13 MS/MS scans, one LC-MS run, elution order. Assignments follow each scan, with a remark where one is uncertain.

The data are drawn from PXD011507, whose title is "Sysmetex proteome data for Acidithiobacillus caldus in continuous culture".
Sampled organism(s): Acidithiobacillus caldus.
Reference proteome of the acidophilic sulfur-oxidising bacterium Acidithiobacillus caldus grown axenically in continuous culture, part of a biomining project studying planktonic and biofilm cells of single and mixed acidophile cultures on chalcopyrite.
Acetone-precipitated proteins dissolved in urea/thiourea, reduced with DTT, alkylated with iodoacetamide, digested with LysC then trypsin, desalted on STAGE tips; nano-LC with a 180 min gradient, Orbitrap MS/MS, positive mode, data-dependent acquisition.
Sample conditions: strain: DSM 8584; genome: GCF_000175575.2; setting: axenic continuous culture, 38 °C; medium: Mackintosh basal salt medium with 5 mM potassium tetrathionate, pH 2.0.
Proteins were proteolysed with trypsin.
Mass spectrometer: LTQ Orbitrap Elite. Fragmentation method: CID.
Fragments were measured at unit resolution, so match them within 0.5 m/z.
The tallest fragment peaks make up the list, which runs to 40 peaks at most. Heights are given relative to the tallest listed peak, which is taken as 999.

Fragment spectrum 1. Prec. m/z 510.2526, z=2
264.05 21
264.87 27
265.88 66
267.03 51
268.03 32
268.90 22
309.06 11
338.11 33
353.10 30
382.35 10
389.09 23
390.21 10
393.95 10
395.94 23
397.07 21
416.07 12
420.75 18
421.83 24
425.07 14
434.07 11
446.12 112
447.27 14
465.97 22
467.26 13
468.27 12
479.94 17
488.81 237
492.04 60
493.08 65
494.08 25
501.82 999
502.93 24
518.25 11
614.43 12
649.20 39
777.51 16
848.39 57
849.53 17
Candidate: (+43.01)-KAQMENQK (confidence 0.90)
Formula: C40H70N14O15S
Intensity explained: 7%
Cleavages seen: 3 of 7
Residues the ladder does not order: A2-Q3, M4-E5, N6-K8
Fragment ions:
- 353.10: b_3-H2O
- 389.09: y_3
- 649.20: y_5
- 848.39: y_7
- 849.53: y_7 13C

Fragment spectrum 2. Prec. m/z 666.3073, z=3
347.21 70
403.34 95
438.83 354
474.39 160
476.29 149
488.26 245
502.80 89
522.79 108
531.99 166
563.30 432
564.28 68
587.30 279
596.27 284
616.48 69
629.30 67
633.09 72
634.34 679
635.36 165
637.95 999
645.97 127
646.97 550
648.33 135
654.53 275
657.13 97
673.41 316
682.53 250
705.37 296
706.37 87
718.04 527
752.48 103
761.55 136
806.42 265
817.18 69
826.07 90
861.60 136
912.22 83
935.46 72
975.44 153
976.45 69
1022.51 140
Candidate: (+43.01)-SVHEHGDAVSETAASEATR (confidence 0.80)
Fragment ions:
- 347.21: y_3
- 403.34: b_7^2
- 438.83: b_8^2
- 476.29: y_4
- 488.26: b_9^2
- 502.80: y_10-H2O^2
- 522.79: b_10-H2O^2
- 531.99: b_10^2
- 563.30: y_5
- 564.28: y_5 13C
- 587.30: b_11-H2O^2
- 596.27: b_11^2
- 634.34: y_6
- 635.36: y_6 13C
- 637.95: b_12-H2O^2
- 646.97: b_12^2
- 654.53: y_13^2
- 673.41: b_13-H2O^2
- 682.53: b_13^2
- 705.37: y_7
- 706.37: y_7 13C
- 718.04: b_14^2
- 752.48: b_15-H2O^2
- 761.55: b_15^2
- 806.42: y_8
- 826.07: b_16^2
- 861.60: b_17^2
- 912.22: b_18^2
- 935.46: y_9
- 975.44: b_9
- 976.45: b_9 13C
- 1022.51: y_10

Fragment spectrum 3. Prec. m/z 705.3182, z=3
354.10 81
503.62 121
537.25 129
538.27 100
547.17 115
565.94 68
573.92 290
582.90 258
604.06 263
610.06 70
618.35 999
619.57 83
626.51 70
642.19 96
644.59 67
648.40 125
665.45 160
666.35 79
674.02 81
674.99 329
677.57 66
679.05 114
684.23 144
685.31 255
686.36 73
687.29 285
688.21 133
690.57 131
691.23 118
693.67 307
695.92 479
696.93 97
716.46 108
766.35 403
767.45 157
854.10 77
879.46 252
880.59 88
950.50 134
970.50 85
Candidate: (+43.01)-ESGHGGGHEDSAALTQQYAR (confidence 0.25)
Fragment ions:
- 503.62: b_10^2
- 537.25: y_4
- 547.17: b_11^2
- 573.92: b_12-H2O^2
- 582.90: b_12^2
- 618.35: b_13^2
- 665.45: y_5
- 666.35: y_5 13C
- 674.99: b_14^2
- 716.46: b_15-H2O^2
- 766.35: y_6
- 767.45: y_6 13C
- 879.46: y_7
- 880.59: y_7 13C
- 950.50: y_8
- 970.50: b_19^2

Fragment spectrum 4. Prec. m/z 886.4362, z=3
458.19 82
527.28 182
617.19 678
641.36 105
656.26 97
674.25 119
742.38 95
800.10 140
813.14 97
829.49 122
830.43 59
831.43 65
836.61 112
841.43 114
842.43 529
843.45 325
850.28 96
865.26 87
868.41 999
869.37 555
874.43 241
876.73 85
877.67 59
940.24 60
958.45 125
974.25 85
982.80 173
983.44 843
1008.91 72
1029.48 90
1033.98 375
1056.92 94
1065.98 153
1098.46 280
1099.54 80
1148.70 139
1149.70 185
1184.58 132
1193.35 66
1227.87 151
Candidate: TTSATETPAPTPKADSAAESTNPASPR at M+1 (confidence 0.99)
Formula: C109H178N32O45
Intensity explained: 52%
Cleavages seen: 14 of 26
Protein's organism: Acidithiobacillus caldus
Residues the ladder does not order: S3-A4, P8-T11, P12-A17, P23-A24, P26-R27
Fragment ions:
- 527.28: y_5
- 641.36: y_6
- 674.25: b_7-H2O
- 742.38: y_7
- 800.10: y_16^2
- 829.49: y_8
- 830.43: y_8 13C
- 842.43: b_9-H2O
- 843.45: b_9-H2O 13C
- 850.28: b_18^2 or y_17^2
- 958.45: y_9
- 983.44: y_20^2
- 1008.91: b_21^2
- 1029.48: y_10
- 1033.98: y_21^2
- 1065.98: b_22^2
- 1098.46: y_22^2
- 1148.70: y_23^2
- 1149.70: b_24^2
- 1193.35: b_25^2
- 1227.87: y_25^2

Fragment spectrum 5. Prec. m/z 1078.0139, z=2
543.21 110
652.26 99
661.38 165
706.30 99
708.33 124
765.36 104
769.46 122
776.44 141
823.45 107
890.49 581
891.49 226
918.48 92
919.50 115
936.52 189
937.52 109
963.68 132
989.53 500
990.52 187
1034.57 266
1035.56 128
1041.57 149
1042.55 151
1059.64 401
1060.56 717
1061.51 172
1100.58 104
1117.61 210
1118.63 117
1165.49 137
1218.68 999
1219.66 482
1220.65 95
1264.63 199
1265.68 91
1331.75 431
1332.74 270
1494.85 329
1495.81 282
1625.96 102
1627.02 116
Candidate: VENGEM(+15.99)FITQVN(+0.98)DKGETVK (confidence 0.65) / VENGEM(+15.99)FITQVNDKGETVK at M+1 (confidence 0.20) / VENGEM(+15.99)FITQ(+0.98)VNDKGETVK (confidence 0.05) / VEN(+0.98)GEM(+15.99)FITQVNDKGETVK (confidence 0.05)
Protein's organism: Acidithiobacillus caldus
Fragment ions for the leading candidate:
- 661.38: y_6
- 776.44: y_7
- 823.45: b_7
- 891.49: y_8
- 918.48: b_8-H2O
- 919.50: b_8-NH3
- 936.52: b_8
- 937.52: b_8 13C
- 990.52: y_9
- 1100.58: y_10-H2O
- 1118.63: y_10
- 1165.49: b_10
- 1219.66: y_11
- 1220.65: y_11 13C
- 1264.63: b_11
- 1265.68: b_11 13C
- 1332.74: y_12
- 1494.85: b_13
- 1495.81: b_13 13C

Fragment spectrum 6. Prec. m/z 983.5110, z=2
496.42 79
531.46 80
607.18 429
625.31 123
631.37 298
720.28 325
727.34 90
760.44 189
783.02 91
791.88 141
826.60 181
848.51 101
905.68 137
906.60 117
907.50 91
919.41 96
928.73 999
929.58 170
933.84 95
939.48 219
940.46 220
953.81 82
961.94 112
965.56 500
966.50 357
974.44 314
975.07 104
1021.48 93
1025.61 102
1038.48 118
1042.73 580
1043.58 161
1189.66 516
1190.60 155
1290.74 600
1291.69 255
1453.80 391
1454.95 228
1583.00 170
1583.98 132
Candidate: VGNIQ(+0.98)YTFNPAETINKR (confidence 0.98)
Formula: C87H136N24O28
Intensity explained: 66%
Cleavages seen: 9 of 16
Residues the ladder does not order: V1-G2, P10-E12, T13-R17
Fragment ions:
- 496.42: b_5-NH3
- 631.37: y_5
- 727.34: y_12^2
- 760.44: y_6 or b_7-NH3
- 783.02: y_13-H2O^2
- 791.88: y_13^2
- 848.51: y_14^2
- 905.68: y_15^2
- 928.73: y_8
- 929.58: y_8 13C
- 974.44: p-H2O^2
- 1021.48: b_9-NH3
- 1025.61: y_9-NH3
- 1038.48: b_9
- 1042.73: y_9
- 1043.58: y_9 13C
- 1189.66: y_10
- 1190.60: y_10 13C
- 1290.74: y_11
- 1291.69: y_11 13C
- 1453.80: y_12
- 1454.95: y_12 13C
- 1583.00: y_13
- 1583.98: y_13 13C

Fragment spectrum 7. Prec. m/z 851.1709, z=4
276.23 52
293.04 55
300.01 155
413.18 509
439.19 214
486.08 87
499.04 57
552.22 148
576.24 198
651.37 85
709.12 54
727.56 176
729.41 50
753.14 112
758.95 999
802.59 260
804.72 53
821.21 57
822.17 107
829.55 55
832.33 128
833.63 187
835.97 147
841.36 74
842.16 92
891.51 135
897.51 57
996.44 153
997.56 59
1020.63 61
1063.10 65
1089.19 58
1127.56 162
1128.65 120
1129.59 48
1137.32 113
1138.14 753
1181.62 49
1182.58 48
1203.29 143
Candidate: KAPDFVAPAVMPNNEIQEQFHFSQYIHDK at M+1 (confidence 0.65) / KAPDFVAPAVMPNN(+0.98)EIQEQFHFSQYIHDK (confidence 0.10) / KAPDFVAPAVMPNNEIQEQFHFSQ(+0.98)YIHDK (confidence 0.05) / KAPDFVAPAVMPN(+0.98)NEIQEQFHFSQYIHDK (confidence 0.05)
Protein's organism: Acidithiobacillus caldus
Fragment ions for the leading candidate:
- 499.04: b_10^2
- 729.41: b_7
- 758.95: y_18^3
- 802.59: y_19^3
- 891.51: y_22^3
- 897.51: b_9
- 996.44: b_10
- 997.56: b_10 13C
- 1089.19: y_17^2
- 1127.56: b_11
- 1128.65: b_11 13C
- 1137.32: y_18^2
- 1203.29: y_19^2

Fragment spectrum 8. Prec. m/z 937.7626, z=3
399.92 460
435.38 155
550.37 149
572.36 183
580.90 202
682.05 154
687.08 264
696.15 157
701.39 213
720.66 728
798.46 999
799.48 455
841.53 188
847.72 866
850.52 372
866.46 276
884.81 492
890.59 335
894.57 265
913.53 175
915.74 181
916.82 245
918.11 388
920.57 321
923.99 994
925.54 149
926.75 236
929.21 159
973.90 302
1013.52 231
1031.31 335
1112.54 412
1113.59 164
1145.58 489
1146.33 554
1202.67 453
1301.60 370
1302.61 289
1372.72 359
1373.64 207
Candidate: (+43.01)-VEHLNDDFVGGNVASDDADPEHLFR (confidence 0.70)
Fragment ions:
- 399.92: y_6^2
- 435.38: y_3
- 550.37: y_9^2
- 572.36: y_4
- 687.08: y_12^2
- 701.39: y_5
- 720.66: b_13^2
- 798.46: y_6
- 841.53: y_16-H2O^2 or y_23-H2O^3
- 847.72: y_23^3
- 850.52: y_16^2
- 866.46: b_7
- 890.59: y_24^3
- 913.53: y_7
- 973.90: y_18^2
- 1013.52: b_8
- 1031.31: y_19^2
- 1112.54: b_9
- 1113.59: b_9 13C
- 1145.58: y_21^2
- 1301.60: y_11
- 1302.61: y_11 13C
- 1372.72: y_12
- 1373.64: y_12 13C

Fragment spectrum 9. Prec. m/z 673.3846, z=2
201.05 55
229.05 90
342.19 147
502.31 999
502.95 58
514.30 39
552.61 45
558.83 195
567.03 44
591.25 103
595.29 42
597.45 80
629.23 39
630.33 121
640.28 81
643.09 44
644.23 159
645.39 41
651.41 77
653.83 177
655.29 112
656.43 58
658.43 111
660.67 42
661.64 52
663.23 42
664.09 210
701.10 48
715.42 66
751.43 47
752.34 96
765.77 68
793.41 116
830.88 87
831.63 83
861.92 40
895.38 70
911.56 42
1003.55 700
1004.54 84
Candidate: DLLPIYGGEVLR at M+1 (confidence 0.80)
Fragment ions:
- 201.05: a_2
- 229.05: b_2
- 342.19: b_3
- 502.31: y_9^2
- 558.83: y_10^2
- 630.33: y_6
- 664.09: p-H2O^2
- 715.42: b_6
- 793.41: y_7
- 1003.55: y_9
- 1004.54: y_9 13C

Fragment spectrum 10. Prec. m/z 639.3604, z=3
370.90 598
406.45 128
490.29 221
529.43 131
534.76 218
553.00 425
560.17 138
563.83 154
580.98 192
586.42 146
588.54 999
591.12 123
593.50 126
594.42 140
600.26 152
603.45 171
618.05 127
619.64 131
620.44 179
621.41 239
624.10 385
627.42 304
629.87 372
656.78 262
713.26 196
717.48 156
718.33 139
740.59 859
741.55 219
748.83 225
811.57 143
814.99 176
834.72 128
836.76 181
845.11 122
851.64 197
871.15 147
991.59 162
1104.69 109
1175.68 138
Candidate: ILLSNDDGYLAPGLAALAK at M+1 (confidence 0.90)
Formula: C87H143N21O27
Intensity explained: 43%
Cleavages seen: 5 of 18
Residues the ladder does not order: L3-Y9, P12-G13, L14-K19
Fragment ions:
- 370.90: y_8^2
- 406.45: y_9^2
- 553.00: b_10^2
- 586.42: y_6
- 588.54: b_11^2
- 740.59: y_8
- 741.55: y_8 13C
- 811.57: y_9
- 845.11: y_17^2
- 991.59: b_9
- 1104.69: b_10
- 1175.68: b_11

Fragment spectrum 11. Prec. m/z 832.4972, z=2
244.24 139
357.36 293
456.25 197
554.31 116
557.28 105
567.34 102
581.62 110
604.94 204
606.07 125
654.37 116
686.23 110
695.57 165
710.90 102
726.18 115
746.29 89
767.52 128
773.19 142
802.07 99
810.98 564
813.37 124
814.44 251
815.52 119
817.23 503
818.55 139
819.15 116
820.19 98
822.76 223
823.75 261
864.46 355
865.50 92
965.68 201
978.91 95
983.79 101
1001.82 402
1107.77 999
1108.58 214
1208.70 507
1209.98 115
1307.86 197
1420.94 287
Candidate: (+43.01)-SLLVTPWEKPLIPK (confidence 0.85)
Formula: C80H130N18O20
Intensity explained: 45%
Cleavages seen: 5 of 13
Protein's organism: Acidithiobacillus caldus
Residues the ladder does not order: L2-V4, P6-E8, P10-K14
Fragment ions:
- 244.24: b_2 or y_2
- 357.36: y_3 or b_3
- 456.25: b_4
- 557.28: b_5
- 567.34: y_5
- 604.94: y_10^2
- 695.57: y_6
- 767.52: y_13^2
- 823.75: p-H2O^2
- 1107.77: y_9
- 1108.58: y_9 13C
- 1208.70: y_10
- 1307.86: y_11 or b_11
- 1420.94: y_12 or b_12

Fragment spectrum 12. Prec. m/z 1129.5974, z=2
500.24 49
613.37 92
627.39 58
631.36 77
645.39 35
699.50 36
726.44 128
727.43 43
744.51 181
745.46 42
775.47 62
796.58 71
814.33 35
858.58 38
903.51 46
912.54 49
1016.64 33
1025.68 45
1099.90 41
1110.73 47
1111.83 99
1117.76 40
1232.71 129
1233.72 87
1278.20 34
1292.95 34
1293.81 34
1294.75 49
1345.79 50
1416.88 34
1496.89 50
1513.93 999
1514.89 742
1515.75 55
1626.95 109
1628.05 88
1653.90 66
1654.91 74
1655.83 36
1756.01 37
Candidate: TMVDALLPAIDTLQSNADLQK at M+1 (confidence 0.90)
Formula: C97H165N25O34S
Intensity explained: 77%
Cleavages seen: 9 of 20
Protein's organism: Acidithiobacillus caldus
Residues the ladder does not order: T1-L6, S15-K21
Fragment ions:
- 500.24: b_5-H2O
- 613.37: b_6-H2O
- 631.36: b_6
- 726.44: b_7-H2O
- 744.51: b_7
- 745.46: b_7 13C
- 775.47: y_7
- 903.51: y_8
- 912.54: b_9
- 1016.64: y_9
- 1025.68: b_10
- 1117.76: y_10
- 1232.71: y_11
- 1233.72: y_11 13C
- 1345.79: y_12
- 1416.88: y_13
- 1496.89: y_14-NH3
- 1513.93: y_14
- 1514.89: y_14 13C
- 1626.95: y_15
- 1628.05: y_15 13C

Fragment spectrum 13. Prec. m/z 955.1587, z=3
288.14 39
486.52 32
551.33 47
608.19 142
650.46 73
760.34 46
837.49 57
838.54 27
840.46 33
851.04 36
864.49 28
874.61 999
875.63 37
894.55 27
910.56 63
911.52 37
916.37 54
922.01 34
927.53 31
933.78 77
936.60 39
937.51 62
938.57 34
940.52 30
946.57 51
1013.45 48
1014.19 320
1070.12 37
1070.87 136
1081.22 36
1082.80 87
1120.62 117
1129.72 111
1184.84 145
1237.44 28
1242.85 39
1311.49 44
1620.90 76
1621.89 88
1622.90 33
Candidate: ELPGVEVLPSDGTFYSFPGFHQ(+0.98)VIAR (confidence 0.30) / ELPGVEVLPSDGTFYSFPGFHQVIAR at M+1 (confidence 0.15)
Fragment ions for the leading candidate:
- 837.49: b_8
- 838.54: b_8 13C
- 864.49: y_15^2
- 874.61: y_24^3
- 910.56: y_8-H2O
- 916.37: b_9-H2O
- 922.01: y_16^2
- 1014.19: y_18^2
- 1070.87: y_19^2 or b_20^2
- 1184.84: y_21^2
- 1311.49: y_24^2